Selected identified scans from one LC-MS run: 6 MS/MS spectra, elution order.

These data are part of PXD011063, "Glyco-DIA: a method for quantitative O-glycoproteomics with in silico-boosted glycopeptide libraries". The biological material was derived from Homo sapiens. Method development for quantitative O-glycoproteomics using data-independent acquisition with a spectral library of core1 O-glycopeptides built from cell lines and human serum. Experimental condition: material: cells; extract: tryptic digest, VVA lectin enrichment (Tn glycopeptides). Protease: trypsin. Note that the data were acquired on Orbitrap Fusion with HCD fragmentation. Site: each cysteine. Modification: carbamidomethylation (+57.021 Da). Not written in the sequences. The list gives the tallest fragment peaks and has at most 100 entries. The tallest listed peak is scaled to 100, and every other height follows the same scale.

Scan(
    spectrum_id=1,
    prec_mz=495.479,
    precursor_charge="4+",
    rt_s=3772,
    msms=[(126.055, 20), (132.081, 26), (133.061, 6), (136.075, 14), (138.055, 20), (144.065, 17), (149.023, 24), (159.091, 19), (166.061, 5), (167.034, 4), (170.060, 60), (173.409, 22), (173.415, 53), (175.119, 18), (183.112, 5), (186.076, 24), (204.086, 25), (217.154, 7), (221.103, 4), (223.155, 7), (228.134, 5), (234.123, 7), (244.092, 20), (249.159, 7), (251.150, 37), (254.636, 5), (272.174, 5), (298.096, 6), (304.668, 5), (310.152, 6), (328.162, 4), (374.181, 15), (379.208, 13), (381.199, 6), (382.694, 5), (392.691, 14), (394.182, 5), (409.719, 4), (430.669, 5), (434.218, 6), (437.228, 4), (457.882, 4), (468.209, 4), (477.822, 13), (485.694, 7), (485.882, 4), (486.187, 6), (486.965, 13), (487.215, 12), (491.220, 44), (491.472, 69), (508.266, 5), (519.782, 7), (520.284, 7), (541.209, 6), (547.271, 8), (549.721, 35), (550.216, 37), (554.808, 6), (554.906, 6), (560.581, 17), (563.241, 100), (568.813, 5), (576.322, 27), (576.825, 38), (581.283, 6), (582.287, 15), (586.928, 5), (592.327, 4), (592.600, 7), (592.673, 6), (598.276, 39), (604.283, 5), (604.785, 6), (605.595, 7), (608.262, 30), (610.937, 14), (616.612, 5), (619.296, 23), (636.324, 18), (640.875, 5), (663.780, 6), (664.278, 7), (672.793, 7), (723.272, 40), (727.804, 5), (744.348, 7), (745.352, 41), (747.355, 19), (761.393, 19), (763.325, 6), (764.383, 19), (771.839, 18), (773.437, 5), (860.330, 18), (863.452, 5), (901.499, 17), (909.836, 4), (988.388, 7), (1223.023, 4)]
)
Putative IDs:
1. WLHAQQVQQHCPMCR 0.99
Modified residues: only the fixed ones | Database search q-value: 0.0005 | Protein match: Anaphase-promoting complex subunit 11 (ANAPC11, Q9NYG5) | Protein positions: 63-77 | Order not fixed by the main ion series: P12-C14
Fragment assignments:
* 563.241 = y_4
* 491.220 = y_11^3
* 723.272 = y_5
* 598.276 = y_14^3
* 550.216 = y_8-NH3^2
* 608.262 = y_9^2
* 619.296 = b_5-NH3
* 747.355 = b_6-NH3
* 159.091 = Imm-W
* 764.383 = b_6
* 860.330 = y_6
* 636.324 = b_5
* 771.839 = y_12^2
* 175.119 = y_1
* 560.581 = y_13^3
* 374.181 = b_6-NH3^2
* 664.278 = y_10-NH3^2 iso1
* 988.388 = y_7
* 310.152 = b_5-NH3^2
* 663.780 = y_10-NH3^2
* 763.325 = y_12-NH3^2
* 486.187 = y_7-NH3^2
* 727.804 = y_11-NH3^2
* 382.694 = b_6^2
* 508.266 = b_4
* 863.452 = b_7
* 430.669 = y_6^2
* 254.636 = b_4^2
* 394.182 = internal-QQH
* 272.174 = a_2
* 437.228 = b_3
* 328.162 = internal-AQQ

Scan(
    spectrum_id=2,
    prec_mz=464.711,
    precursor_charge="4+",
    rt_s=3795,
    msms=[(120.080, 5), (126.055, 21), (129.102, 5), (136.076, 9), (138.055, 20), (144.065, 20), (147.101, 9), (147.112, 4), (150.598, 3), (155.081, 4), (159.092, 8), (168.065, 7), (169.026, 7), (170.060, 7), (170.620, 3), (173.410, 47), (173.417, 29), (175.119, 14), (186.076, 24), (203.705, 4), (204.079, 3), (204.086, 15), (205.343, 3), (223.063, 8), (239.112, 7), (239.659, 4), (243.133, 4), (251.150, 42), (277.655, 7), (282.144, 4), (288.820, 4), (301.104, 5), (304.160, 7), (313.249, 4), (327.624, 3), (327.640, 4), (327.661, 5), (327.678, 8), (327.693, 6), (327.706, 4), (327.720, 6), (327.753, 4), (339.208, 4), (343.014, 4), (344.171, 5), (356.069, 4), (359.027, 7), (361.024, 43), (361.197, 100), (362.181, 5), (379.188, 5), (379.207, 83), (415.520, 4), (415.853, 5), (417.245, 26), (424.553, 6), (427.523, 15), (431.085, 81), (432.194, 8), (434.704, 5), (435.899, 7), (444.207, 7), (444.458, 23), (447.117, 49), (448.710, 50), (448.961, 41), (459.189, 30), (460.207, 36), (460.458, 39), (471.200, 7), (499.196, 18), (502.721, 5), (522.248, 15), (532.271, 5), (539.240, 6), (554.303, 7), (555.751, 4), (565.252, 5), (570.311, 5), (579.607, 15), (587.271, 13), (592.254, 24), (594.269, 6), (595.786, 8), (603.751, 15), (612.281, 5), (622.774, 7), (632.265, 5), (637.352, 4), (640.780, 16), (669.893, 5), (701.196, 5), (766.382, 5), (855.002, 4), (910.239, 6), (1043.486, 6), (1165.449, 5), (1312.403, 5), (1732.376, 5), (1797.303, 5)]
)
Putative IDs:
1. HTEMIHNYM(ox)EHLER 0.90
Modified residues: oxidation on M9 | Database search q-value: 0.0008 | Protein match: C-Jun-amino-terminal kinase-interacting protein 4 (SPAG9, O60271) | Protein positions: 163-176 | Order not fixed by the main ion series: H1-T2, E3-M4, H6-N7, Y8-E10
Fragment assignments:
* 448.710 = p-CH4SO^4
* 448.961 = p-CH4SO^4 iso1
* 460.458 = p-NH3^4
* 460.207 = p-H2O^4
* 417.245 = y_3
* 499.196 = b_4
* 175.119 = y_1
* 136.076 = Imm-Y
* 432.194 = b_7^2
* 471.200 = a_4
* 239.112 = b_2
* 304.160 = y_2
* 277.655 = y_4^2
* 622.774 = y_9^2
* 554.303 = y_4
* 594.269 = b_5-H2O
* 1043.486 = y_8-CH4SO
* 612.281 = b_5
* 415.853 = y_9^3 iso1
* 766.382 = y_6-CH4SO
* 415.520 = y_9^3

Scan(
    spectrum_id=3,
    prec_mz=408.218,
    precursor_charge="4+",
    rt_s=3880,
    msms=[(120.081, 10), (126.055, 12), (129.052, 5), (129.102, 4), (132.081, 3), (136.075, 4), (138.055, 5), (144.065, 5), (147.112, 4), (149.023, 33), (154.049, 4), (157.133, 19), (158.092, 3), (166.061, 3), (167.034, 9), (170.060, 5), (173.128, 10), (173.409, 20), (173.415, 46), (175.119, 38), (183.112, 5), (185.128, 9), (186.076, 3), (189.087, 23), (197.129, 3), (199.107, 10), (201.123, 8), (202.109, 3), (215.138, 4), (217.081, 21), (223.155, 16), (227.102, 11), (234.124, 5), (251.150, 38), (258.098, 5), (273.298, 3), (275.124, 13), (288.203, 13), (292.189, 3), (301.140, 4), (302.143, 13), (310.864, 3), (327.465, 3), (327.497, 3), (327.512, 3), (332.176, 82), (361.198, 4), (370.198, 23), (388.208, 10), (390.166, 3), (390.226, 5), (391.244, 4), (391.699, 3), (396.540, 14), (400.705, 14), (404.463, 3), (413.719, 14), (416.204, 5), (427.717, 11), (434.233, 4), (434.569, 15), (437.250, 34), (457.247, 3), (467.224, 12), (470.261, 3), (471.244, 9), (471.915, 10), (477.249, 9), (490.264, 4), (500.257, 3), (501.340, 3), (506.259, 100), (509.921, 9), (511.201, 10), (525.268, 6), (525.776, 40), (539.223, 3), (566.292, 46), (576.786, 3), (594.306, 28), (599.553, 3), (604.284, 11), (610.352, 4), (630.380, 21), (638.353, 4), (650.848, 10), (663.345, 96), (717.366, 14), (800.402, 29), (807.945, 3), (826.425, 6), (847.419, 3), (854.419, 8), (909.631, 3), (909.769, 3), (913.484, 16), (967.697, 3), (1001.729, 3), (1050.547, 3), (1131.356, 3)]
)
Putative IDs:
1. LSEIHHLHPEYVR 0.99
Modified residues: none | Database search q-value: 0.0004 | Protein match: Zinc finger CCCH-type antiviral protein 1 (ZC3HAV1, Q7Z2W4) | Protein positions: 730-742 | Order not fixed by the main ion series: Y11-V12
Fragment assignments:
* 506.259 = y_12^3
* 663.345 = y_5
* 332.176 = y_5^2
* 566.292 = y_4
* 525.776 = y_8^2
* 251.150 = internal-IH
* 175.119 = y_1
* 437.250 = y_3
* 800.402 = y_6
* 594.306 = y_9^2
* 189.087 = internal-SE-CO
* 217.081 = internal-SE
* 913.484 = y_7
* 223.155 = internal-IH-CO
* 396.540 = y_9^3
* 400.705 = y_6^2
* 717.366 = b_6
* 275.124 = internal-HH
* 467.224 = internal-SEIH
* 227.102 = internal-PE
* 199.107 = internal-PE-CO
* 650.848 = y_10^2
* 173.128 = a_2
* 388.208 = internal-IHH
* 477.249 = y_11^3
* 201.123 = b_2
* 525.268 = internal-HHLH
* 183.112 = b_2-H2O
* 136.075 = Imm-Y
* 434.233 = y_10^3
* 457.247 = y_7^2
* 158.092 = y_1-NH3
* 1050.547 = y_8
* 390.166 = internal-PEY
* 391.699 = y_6-H2O^2

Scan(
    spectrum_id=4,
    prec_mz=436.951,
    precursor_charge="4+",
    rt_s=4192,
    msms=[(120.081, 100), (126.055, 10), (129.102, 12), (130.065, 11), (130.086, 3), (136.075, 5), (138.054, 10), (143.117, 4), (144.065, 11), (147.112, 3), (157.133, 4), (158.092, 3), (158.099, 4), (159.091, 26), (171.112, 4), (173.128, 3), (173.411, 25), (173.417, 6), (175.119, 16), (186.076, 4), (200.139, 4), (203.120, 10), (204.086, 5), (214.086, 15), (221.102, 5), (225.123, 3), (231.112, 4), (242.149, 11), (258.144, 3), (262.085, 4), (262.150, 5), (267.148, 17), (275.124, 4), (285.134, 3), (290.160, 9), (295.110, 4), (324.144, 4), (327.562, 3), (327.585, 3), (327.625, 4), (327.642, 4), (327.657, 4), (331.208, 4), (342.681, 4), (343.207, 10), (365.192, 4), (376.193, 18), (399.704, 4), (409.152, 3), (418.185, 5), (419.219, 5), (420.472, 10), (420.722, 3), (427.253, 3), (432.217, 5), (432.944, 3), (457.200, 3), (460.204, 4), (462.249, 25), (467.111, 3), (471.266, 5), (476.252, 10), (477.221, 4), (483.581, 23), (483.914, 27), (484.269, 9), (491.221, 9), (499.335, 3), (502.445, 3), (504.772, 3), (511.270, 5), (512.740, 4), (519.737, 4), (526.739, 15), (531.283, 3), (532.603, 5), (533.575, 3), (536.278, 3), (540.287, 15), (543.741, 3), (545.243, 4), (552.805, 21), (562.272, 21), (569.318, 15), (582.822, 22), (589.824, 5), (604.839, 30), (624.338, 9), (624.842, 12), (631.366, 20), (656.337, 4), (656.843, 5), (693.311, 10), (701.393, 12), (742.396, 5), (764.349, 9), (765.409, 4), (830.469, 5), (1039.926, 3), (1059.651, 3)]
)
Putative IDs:
1. FM(ox)NLANHHAMWNSR 0.99
Modified residues: oxidation on M2 | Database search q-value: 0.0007 | Protein match: Proteasome adapter and scaffold protein ECM29 (ECPAS, Q5VYK3) | Protein positions: 1085-1098 | Order not fixed by the main ion series: F1-M2, L4-N6
Fragment assignments:
* 120.081 = Imm-F
* 159.091 = Imm-W
* 562.272 = y_4
* 376.193 = y_3
* 175.119 = y_1
* 526.739 = b_9^2
* 693.311 = y_5
* 491.221 = b_8^2
* 764.349 = y_6
* 262.150 = y_2
* 519.737 = y_8^2
* 295.110 = b_2
* 231.112 = b_2-CH4SO
* 545.243 = y_4-NH3
* 460.204 = internal-ANHH
* 158.092 = y_1-NH3
* 457.200 = b_11^3
* 409.152 = b_3

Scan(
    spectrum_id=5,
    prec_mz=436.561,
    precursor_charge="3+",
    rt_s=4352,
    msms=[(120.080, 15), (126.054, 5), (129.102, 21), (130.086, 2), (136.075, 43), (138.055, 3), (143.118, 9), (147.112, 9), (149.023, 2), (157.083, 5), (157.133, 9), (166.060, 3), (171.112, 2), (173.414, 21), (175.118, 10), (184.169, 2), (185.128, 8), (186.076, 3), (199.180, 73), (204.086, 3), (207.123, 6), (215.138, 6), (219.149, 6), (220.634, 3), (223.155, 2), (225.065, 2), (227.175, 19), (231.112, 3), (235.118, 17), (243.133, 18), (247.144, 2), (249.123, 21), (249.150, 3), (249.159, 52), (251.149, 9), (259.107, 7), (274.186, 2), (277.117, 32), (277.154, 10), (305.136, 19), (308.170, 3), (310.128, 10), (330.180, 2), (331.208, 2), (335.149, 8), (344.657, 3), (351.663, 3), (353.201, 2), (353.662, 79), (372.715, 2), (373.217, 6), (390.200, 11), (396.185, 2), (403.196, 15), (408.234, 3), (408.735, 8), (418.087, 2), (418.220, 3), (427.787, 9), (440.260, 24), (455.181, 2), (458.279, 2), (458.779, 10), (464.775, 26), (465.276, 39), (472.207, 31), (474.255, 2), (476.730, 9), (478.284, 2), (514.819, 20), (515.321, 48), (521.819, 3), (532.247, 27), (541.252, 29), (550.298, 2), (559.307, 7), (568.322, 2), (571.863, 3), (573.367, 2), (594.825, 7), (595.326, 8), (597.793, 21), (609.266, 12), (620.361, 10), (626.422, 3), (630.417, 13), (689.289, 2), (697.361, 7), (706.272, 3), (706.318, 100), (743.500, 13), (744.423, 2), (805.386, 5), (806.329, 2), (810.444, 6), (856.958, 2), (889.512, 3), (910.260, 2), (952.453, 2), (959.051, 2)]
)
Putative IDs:
1. LLEFVPHHCR 0.99
Modified residues: only the fixed ones | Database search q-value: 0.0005 | Protein match: Conserved oligomeric Golgi complex subunit 2 (COG2, Q14746) | Protein positions: 279-288 | Order not fixed by the main ion series: none
Fragment assignments:
* 706.318 = y_5
* 353.662 = y_5^2
* 199.180 = a_2
* 277.117 = internal-EF
* 472.207 = y_3
* 541.252 = y_8^2
* 532.247 = y_8-H2O^2
* 597.793 = y_9^2
* 249.123 = internal-EF-CO
* 227.175 = b_2
* 305.136 = y_4^2
* 243.133 = internal-LE
* 235.118 = internal-PH
* 403.196 = y_6^2
* 120.080 = Imm-F
* 609.266 = y_4
* 390.200 = internal-LEF
* 175.118 = y_1
* 476.730 = y_7^2
* 335.149 = y_2
* 259.107 = internal-EF-H2O
* 219.149 = internal-FV-CO
* 215.138 = internal-LE-CO
* 207.123 = internal-PH-CO
* 805.386 = y_6
* 952.453 = y_7
* 247.144 = internal-FV
* 455.181 = y_3-NH3
* 689.289 = y_5-NH3

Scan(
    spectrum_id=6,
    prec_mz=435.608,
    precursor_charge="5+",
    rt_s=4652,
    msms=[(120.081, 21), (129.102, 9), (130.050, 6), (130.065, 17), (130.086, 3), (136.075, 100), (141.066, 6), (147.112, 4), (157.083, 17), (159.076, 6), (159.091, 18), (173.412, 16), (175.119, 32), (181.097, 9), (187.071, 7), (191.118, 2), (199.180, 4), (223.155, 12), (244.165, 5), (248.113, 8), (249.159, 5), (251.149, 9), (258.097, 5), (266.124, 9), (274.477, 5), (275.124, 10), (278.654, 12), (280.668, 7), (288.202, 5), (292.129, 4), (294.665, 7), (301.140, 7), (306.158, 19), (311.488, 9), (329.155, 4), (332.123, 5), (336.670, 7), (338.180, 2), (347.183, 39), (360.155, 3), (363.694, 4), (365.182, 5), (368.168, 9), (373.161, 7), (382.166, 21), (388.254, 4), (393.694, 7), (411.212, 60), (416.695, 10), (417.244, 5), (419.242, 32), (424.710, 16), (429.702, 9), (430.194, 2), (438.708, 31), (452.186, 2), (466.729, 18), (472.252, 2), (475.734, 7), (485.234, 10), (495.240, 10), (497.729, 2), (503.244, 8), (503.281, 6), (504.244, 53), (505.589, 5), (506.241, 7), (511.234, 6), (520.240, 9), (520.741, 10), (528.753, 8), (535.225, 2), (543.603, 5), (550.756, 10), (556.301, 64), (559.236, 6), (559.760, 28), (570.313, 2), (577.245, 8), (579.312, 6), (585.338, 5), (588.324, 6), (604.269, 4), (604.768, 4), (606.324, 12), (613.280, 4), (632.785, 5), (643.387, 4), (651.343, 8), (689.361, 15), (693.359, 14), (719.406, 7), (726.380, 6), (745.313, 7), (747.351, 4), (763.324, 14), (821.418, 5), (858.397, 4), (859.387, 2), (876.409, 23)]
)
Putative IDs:
1. NSHHTWLYQGEGAHHIMR 0.99
Modified residues: none | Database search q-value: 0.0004 | Protein match: Transmembrane prolyl 4-hydroxylase (P4HTM, Q9NXG6) | Protein positions: 274-291 | Order not fixed by the main ion series: N1-T5, G12-A13
Fragment assignments:
* 136.075 = Imm-Y
* 556.301 = y_4
* 411.212 = y_7^2
* 504.244 = y_9^2
* 347.183 = y_5^2
* 419.242 = y_3
* 175.119 = y_1
* 438.708 = b_7^2
* 559.760 = y_10-NH3^2
* 876.409 = b_7
* 382.166 = b_6^2
* 306.158 = y_2
* 159.091 = Imm-W
* 466.729 = y_8-H2O^2
* 763.324 = b_6
* 693.359 = y_5
* 223.155 = internal-HI-CO
* 278.654 = y_4^2
* 520.741 = b_8^2 iso1
* 275.124 = internal-HH
* 495.240 = y_9-H2O^2
* 520.240 = b_8^2
* 251.149 = internal-HI
* 266.124 = internal-GAH
* 429.702 = b_7-H2O^2
* 577.245 = b_5
* 745.313 = b_6-H2O
* 373.161 = b_6-H2O^2
* 187.071 = internal-GE
* 475.734 = y_8^2
* 511.234 = b_8-H2O^2
* 159.076 = internal-GE-CO
* 559.236 = b_5-H2O
* 821.418 = y_7
* 274.477 = y_7^3
* 858.397 = b_7-H2O
* 292.129 = internal-YQ
* 604.768 = b_10-NH3^2 iso1
* 604.269 = b_10-NH3^2
* 859.387 = b_7-NH3
* 430.194 = b_7-NH3^2